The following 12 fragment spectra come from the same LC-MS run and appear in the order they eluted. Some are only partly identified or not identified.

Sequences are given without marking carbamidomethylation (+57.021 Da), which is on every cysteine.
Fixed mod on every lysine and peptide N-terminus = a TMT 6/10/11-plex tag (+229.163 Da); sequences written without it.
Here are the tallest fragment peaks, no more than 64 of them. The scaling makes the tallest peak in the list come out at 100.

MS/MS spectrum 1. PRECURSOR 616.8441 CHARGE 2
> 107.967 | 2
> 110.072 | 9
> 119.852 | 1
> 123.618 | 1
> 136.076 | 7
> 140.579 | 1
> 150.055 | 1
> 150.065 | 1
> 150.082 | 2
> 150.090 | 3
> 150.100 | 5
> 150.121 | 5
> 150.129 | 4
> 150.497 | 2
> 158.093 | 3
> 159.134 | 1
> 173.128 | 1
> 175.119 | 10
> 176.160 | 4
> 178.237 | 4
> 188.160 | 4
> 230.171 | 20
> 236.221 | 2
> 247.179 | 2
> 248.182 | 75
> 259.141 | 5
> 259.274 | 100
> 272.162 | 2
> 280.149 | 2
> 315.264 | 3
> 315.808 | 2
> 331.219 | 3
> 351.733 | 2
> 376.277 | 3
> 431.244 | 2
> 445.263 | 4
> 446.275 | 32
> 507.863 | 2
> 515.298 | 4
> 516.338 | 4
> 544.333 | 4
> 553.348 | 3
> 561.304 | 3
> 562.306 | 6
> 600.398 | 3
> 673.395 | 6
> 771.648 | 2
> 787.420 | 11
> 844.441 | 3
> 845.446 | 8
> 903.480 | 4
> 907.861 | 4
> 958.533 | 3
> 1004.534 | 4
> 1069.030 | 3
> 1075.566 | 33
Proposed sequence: TGGVQN(+0.98)GITR, probability 0.99
Order not shown by the fragments: I8-T9
Identified fragments: y1-NH3 158.09, y1 175.12, intact tag 230.17, y2-NH3 259.14, b1 331.22, b3 445.26, y4 446.28, a4 516.34, b4 544.33, y5 561.30, b6 787.42, b7 844.44, y8 845.45

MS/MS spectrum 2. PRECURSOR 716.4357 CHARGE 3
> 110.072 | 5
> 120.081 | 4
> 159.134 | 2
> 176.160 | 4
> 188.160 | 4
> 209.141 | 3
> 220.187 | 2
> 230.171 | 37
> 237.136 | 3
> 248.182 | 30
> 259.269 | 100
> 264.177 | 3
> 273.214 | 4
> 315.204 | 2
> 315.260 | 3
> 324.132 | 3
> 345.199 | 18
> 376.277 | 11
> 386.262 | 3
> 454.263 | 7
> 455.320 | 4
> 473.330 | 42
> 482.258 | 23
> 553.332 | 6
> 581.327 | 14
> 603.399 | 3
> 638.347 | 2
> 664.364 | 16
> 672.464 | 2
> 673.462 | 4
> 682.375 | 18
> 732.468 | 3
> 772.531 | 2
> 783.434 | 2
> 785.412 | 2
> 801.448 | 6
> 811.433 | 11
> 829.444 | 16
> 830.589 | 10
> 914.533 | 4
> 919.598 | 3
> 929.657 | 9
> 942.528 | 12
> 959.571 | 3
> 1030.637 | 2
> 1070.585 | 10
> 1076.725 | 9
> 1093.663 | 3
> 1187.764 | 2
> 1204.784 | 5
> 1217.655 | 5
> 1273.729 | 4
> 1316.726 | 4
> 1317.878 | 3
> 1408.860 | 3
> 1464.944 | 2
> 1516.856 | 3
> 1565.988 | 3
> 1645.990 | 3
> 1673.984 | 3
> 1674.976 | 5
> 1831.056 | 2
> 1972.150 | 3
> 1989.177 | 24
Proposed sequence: DHVTFIQFVKPK with an M+1 precursor, probability 0.99
Order not shown by the fragments: none
Identified fragments: imm(H) 110.07, imm(F) 120.08, HV-CO internal 209.14, intact tag 230.17, HV internal 237.14, b1 345.20, y1 376.28, a2 454.26, y2-H2O 455.32, y2 473.33, b2 482.26, a3 553.33, b3 581.33, b4-H2O 664.36, b4 682.38, QFVK internal 732.47, a5 801.45, b5-H2O 811.43, b5 829.44, y3 830.59, a6 914.53, y4 929.66, b6 942.53, b7 1070.59, y5 1076.73, y6-NH3 1187.76, y6 1204.78, b8 1217.66, b9 1316.73, y7 1317.88, y8 1464.94, y9 1565.99, a10 1645.99, b10 1673.98, b10 isotope 1674.98

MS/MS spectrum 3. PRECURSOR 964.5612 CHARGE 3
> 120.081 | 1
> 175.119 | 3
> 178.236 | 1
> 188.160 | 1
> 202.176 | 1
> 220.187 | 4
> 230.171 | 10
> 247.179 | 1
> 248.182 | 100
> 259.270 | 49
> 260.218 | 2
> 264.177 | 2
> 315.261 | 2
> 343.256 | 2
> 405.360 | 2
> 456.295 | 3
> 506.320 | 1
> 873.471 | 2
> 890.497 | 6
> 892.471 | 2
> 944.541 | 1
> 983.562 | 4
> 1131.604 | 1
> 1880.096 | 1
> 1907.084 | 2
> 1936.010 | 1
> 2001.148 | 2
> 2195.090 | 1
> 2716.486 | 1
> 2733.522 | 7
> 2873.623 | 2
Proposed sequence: LREFDSPGFITGKPLVLGGSQGR with an M+2 precursor, probability 0.60; none of these, probability 0.40
Identified fragments: imm(F) 120.08, y1 175.12, intact tag 230.17, a1 315.26, b1 343.26, b5-NH3 873.47, b5 890.50, y10 983.56, b8 1131.60, b13 1907.08

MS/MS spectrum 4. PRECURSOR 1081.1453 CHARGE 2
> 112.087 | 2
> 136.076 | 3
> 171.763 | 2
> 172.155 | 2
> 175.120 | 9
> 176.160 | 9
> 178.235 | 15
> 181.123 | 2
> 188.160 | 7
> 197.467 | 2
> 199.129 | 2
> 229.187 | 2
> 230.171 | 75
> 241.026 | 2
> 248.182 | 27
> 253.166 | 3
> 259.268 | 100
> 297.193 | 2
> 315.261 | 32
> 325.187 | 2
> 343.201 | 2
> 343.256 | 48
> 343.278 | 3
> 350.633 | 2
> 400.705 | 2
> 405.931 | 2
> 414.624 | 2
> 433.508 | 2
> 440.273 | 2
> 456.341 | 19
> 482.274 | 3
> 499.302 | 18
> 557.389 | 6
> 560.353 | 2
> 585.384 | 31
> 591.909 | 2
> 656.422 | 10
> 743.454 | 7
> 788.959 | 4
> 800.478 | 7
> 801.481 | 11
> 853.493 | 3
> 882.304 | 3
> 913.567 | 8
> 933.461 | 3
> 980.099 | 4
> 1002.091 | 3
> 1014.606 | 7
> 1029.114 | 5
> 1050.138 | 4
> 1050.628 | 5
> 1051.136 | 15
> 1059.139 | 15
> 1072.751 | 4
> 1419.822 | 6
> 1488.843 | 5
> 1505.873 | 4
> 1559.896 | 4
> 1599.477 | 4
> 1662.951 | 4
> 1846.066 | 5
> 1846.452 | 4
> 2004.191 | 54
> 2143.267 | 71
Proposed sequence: ILEASGLTYTIIRPGGLR with an M+2 precursor, probability 0.99
Order not shown by the fragments: Y9-R13, P14-L17
Identified fragments: imm(R-NH3) 112.09, imm(Y) 136.08, y1 175.12, intact tag 230.17, a1 315.26, PGGL internal 325.19, b1 343.26, b2 456.34, y5-NH3 482.27, y5 499.30, a3 557.39, b3 585.38, b4 656.42, b5 743.45, b6 800.48, b6 isotope 801.48, b7 913.57, b8 1014.61

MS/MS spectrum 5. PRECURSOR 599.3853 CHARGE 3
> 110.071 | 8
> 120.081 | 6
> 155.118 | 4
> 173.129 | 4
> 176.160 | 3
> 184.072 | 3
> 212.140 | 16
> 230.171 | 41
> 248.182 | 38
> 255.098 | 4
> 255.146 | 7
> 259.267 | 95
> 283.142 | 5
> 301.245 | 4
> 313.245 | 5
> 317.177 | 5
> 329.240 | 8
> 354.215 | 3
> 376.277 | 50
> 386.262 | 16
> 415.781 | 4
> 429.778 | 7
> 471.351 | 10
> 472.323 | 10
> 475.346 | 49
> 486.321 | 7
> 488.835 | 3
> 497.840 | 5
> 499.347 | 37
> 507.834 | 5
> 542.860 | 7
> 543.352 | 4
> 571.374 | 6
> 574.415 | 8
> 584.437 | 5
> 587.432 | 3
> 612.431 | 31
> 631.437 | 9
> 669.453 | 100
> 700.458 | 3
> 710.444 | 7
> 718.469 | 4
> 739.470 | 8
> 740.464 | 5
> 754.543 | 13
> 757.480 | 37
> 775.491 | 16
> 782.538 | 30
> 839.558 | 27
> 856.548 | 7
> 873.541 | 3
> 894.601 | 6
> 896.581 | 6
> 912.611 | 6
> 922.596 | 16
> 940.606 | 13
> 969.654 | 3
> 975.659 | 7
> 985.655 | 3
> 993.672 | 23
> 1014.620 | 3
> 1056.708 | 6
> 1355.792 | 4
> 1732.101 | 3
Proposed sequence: no peptide assigned

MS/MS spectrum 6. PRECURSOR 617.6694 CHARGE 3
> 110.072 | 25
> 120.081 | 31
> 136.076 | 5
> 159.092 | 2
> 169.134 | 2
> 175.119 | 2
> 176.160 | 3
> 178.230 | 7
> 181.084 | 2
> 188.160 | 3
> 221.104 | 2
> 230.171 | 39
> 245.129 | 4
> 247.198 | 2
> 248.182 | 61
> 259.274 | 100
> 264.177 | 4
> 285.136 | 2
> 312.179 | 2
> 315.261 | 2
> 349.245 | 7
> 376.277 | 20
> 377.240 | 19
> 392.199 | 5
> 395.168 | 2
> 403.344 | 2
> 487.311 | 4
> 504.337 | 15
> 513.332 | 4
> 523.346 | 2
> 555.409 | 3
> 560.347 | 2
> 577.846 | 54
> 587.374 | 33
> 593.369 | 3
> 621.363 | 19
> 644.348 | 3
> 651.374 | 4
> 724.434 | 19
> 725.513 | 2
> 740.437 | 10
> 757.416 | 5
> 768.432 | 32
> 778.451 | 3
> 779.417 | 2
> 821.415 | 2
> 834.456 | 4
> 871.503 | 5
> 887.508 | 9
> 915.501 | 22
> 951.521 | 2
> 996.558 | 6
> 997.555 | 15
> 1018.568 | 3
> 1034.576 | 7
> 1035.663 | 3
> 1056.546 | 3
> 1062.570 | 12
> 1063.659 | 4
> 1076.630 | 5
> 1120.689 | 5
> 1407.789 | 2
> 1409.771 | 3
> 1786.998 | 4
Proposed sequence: FPFFFFHM(+15.99)QK with an M+1 precursor, probability 0.99
Order not shown by the fragments: P2-F3
Identified fragments: imm(H) 110.07, imm(F) 120.08, intact tag 230.17, a1 349.25, y1 376.28, b1 377.24, PFF internal 392.20, y2-NH3 487.31, y2 504.34, y3-CH4SO 587.37, a3 593.37, b3 621.36, y3 651.37, y4-CH4SO 724.43, a4 740.44, b4 768.43, y5-CH4SO 871.50, a5 887.51, b5 915.50, y6-CH4SO 1018.57, a6 1034.58, b6 1062.57, y9-CH4SO 1409.77

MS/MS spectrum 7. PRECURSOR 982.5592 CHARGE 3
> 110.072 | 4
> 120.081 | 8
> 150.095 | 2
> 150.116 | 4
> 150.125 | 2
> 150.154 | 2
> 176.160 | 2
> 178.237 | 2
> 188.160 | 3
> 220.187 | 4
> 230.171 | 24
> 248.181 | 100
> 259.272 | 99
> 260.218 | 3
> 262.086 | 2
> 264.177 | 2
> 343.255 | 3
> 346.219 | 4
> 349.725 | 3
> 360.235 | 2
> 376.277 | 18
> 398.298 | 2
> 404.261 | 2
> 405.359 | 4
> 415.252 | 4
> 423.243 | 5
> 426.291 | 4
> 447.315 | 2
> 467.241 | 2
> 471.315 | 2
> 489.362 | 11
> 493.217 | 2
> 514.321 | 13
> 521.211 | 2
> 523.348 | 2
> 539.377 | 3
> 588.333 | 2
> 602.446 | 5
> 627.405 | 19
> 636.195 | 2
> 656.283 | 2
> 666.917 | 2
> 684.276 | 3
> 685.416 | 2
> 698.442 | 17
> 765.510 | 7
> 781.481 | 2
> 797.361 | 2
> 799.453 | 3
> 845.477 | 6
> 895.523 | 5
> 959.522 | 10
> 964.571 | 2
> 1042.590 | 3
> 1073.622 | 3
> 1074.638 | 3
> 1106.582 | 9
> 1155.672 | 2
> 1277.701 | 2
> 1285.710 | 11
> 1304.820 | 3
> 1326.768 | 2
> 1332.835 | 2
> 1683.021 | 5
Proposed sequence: NAVLAM(+15.99)NFIGIGLVPDGGGHYLLK with an M+2 precursor, probability 0.99
Order not shown by the fragments: N1-A2, I9-V14, P15-H20
Identified fragments: imm(H) 110.07, imm(F) 120.08, intact tag 230.17, y1 376.28, b2 415.25, y2 489.36, b3 514.32, PDGGGH internal 521.21, y3 602.45, b4 627.41, b5 698.44, y4 765.51, b6-CH4SO 781.48, b6 845.48, b7-CH4SO 895.52, b7 959.52, b8-CH4SO 1042.59, b8 1106.58, b9-CH4SO 1155.67, y10 1285.71

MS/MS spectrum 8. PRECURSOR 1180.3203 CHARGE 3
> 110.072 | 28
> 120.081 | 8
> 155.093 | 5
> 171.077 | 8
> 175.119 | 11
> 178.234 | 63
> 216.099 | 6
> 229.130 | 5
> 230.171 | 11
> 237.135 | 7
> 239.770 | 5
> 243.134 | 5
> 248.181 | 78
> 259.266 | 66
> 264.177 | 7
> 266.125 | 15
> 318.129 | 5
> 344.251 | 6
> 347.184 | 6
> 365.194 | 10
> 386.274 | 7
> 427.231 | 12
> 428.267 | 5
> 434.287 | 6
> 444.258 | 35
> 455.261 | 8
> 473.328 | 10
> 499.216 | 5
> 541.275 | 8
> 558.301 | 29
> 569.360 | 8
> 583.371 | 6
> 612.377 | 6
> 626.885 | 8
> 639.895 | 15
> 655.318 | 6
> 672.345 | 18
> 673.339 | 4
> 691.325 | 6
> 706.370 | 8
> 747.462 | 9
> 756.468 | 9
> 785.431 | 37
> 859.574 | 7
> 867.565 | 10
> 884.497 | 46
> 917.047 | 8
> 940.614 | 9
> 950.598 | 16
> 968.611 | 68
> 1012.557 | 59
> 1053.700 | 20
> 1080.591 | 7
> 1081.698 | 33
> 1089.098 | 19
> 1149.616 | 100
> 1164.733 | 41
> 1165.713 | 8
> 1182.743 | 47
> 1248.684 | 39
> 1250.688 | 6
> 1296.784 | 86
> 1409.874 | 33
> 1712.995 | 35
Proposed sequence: RVTPLATITNLTSGGFSTEIVHQVLNNPTAR with an M+2 precursor, probability 0.99
Order not shown by the fragments: V2-A6, T12-I20, P28-A30
Identified fragments: imm(H) 110.07, imm(F) 120.08, y1 175.12, TN internal 216.10, y2-NH3 229.13, intact tag 230.17, VH internal 237.14, EI internal 243.13, HQ internal 266.13, STE internal 318.13, VHQ internal 365.19, b1 386.27, y4-NH3 427.23, b6++ 434.29, y4 444.26, QVLN internal 455.26, y5-NH3 541.28, y5 558.30, b3-NH3 569.36, b10-H2O++ 639.90, y6-NH3 655.32, y6 672.35, y7 785.43, b6 867.57, y8 884.50, a7 940.61, b7-H2O 950.60, b7 968.61, y9 1012.56, a8 1053.70, b8 1081.70, y10 1149.62, b9-H2O 1164.73, b9-NH3 1165.71, b9 1182.74, y11 1248.68, b10 1296.78, b11 1409.87

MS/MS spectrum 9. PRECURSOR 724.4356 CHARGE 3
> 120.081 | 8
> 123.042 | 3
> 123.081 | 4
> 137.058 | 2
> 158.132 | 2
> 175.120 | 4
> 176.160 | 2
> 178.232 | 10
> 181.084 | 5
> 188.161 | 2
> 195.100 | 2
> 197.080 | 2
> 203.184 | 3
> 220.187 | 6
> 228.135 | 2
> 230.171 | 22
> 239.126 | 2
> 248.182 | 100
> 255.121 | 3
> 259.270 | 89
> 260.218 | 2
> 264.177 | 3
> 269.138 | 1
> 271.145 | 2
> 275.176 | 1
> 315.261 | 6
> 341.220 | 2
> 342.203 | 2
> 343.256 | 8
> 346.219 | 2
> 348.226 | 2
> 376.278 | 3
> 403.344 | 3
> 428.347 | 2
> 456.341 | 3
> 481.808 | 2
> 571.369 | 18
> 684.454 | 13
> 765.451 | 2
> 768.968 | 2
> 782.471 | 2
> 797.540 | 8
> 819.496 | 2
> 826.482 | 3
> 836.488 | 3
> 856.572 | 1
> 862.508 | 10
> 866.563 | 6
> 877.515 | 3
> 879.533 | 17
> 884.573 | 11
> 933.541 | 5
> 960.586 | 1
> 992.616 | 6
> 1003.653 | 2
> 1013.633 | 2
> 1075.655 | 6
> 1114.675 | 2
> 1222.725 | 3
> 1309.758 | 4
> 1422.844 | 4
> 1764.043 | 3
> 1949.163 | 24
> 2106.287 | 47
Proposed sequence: LIDLLSFM(+15.99)LPSYKR with an M+1 precursor, probability 0.90
Order not shown by the fragments: F7-M8, Y12-K13
Identified fragments: imm(F) 120.08, y1 175.12, intact tag 230.17, a1 315.26, IDL internal 342.20, b1 343.26, y3++ 348.23, a2 428.35, b2 456.34, b3 571.37, b4 684.45, y4-NH3 765.45, y4 782.47, b5 797.54, a6 856.57, y5-NH3 862.51, b6-H2O 866.56, y5 879.53, b6 884.57, y6 992.62, b7-H2O 1013.63, y7-CH4SO 1075.66, b8-CH4SO 1114.68, y8-CH4SO 1222.73, y9-CH4SO 1309.76, y10-CH4SO 1422.84, y13-CH4SO 1764.04

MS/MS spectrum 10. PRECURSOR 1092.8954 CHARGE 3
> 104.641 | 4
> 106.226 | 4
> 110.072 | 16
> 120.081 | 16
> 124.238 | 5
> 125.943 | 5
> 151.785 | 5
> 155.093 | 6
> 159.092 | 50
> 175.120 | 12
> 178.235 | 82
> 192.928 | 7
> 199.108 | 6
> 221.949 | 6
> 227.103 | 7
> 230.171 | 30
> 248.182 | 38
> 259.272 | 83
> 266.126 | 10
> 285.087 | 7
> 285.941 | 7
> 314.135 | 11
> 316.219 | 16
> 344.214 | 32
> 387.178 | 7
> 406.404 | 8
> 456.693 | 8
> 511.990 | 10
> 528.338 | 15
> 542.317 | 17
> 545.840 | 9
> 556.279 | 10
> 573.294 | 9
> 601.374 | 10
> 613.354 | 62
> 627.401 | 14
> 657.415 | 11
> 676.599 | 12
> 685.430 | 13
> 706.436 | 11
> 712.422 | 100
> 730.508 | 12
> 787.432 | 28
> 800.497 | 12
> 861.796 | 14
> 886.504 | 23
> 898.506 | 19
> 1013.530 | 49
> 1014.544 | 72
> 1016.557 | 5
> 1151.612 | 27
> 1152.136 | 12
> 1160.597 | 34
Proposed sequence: NPTAVWDFWSLSPESLHQVTILM(+15.99)SDR with an M+2 precursor, probability 0.75; NPTAVWDFW(+15.99)SLSPESLHQVTILMSDR with an M+2 precursor, probability 0.10; none of these, probability 0.15
The peaks do not settle the modification site.
Identified fragments (first sequence): imm(H) 110.07, imm(F) 120.08, imm(W) 159.09, y1 175.12, intact tag 230.17, SPE internal 314.14, a1 316.22, b1 344.21, b3 542.32, b4 613.35, b5 712.42, y7-CH4SO 787.43, y8-CH4SO 886.50, b6 898.51, b7 1013.53, b8 1160.60

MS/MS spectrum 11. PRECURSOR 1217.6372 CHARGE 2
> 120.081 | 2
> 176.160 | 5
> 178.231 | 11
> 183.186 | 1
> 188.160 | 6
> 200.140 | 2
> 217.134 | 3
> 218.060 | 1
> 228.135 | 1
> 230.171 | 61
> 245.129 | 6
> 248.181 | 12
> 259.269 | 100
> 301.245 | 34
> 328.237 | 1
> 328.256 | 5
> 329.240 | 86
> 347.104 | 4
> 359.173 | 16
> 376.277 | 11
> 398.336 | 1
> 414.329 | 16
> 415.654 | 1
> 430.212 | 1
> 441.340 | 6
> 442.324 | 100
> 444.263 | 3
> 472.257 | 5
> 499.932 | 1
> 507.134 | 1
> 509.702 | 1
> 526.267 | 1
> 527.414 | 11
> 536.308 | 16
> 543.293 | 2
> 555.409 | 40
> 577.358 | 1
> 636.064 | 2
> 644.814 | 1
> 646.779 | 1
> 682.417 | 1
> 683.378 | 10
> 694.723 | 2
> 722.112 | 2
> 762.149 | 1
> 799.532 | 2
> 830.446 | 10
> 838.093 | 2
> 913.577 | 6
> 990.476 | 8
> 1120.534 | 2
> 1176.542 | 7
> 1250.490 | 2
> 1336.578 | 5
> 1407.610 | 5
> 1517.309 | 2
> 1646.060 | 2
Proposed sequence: VIIPFNIACGECFFCK with an M+1 precursor, probability 0.99
Order not shown by the fragments: P4-F5, G10-E11
Identified fragments: imm(F) 120.08, NI-CO internal 200.14, PF-CO internal 217.13, CG internal 218.06, NI internal 228.14, intact tag 230.17, PF internal 245.13, a1 301.25, b1 329.24, CGE internal 347.10, PFN internal 359.17, y1 376.28, a2 414.33, b2 442.32, IPFN internal 472.26, CGEC internal 507.13, a3 527.41, y2 536.31, PFNIA internal 543.29, b3 555.41, y3 683.38, b5 799.53, y4 830.45, b6 913.58, y5 990.48, y7 1176.54, y8 1336.58, y9 1407.61

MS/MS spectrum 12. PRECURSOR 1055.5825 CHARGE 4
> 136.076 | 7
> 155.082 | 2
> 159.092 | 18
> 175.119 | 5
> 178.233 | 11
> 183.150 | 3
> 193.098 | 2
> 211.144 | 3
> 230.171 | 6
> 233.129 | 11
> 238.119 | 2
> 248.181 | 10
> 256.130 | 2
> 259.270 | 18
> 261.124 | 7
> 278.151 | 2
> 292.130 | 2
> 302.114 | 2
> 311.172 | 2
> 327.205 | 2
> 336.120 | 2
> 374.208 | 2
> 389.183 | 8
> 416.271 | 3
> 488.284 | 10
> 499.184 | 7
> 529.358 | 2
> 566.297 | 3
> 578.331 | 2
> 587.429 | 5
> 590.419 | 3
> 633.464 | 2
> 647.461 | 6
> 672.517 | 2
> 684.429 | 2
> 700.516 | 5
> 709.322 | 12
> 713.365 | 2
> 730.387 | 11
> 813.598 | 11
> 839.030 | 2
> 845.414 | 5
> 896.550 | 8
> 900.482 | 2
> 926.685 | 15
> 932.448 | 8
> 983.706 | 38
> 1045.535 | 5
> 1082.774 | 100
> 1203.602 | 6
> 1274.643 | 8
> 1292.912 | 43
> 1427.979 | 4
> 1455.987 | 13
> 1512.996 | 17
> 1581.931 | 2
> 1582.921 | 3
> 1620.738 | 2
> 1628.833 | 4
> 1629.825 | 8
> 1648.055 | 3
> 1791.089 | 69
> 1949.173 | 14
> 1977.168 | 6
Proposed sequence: KIIIGVPLYGYDWIIPYQPGTVASAISN(+0.98)QNAIER, probability 0.98
Order not shown by the fragments: Y11-D12, I14-Q18, P19-V22, S24-A25, Q29-N30, A31-E33
Identified fragments: imm(Y) 136.08, PG internal 155.08, imm(W) 159.09, y1 175.12, PL-CO internal 183.15, PL internal 211.14, intact tag 230.17, PY-CO internal 233.13, PGT-H2O internal 238.12, PGT internal 256.13, PY internal 261.12, YQ internal 292.13, DW internal 302.11, GYD internal 336.12, PLY internal 374.21, PYQ internal 389.18, y4 488.28, YGYD internal 499.18, b1 587.43, b7++ 590.42, a2 672.52, b2 700.52, PLYGYD internal 709.32, y6-NH3 713.37, y6 730.39, b3 813.60, y7 845.41, b4 926.69, y8 932.45, b5 983.71, y9 1045.54, b6 1082.77, y11 1203.60, y12 1274.64, b8 1292.91, a9 1427.98, b9 1455.99, b10 1513.00, y16 1628.83, y16 isotope 1629.83, b12 1791.09, a13 1949.17, b13 1977.17

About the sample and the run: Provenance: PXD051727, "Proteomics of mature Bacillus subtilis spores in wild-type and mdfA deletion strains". The sample comes from Bacillus subtilis PY79. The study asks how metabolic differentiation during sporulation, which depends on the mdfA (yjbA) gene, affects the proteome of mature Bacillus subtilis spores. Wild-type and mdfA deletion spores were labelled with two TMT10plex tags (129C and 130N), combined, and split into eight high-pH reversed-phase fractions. Recorded for this sample: strain: PY79; material: mature spores; extract: high pH reversed-phase peptide fraction; fraction: 8. Proteins were digested with trypsin. Mass spectrometer used: Orbitrap Fusion.